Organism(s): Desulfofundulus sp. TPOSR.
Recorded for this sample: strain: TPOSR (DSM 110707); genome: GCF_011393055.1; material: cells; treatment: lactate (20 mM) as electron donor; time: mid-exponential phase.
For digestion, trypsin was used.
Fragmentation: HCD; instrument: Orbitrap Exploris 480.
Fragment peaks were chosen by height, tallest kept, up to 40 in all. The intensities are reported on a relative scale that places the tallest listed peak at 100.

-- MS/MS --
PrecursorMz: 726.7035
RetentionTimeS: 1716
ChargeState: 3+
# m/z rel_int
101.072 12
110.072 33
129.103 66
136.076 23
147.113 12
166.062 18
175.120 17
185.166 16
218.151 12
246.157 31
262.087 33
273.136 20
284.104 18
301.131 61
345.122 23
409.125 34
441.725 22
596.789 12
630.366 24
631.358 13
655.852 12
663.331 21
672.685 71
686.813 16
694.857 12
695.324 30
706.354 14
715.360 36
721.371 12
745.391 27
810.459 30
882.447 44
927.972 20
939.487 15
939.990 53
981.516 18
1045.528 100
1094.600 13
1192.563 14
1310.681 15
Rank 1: no peptide assigned
Observed mass: 2177.089 Da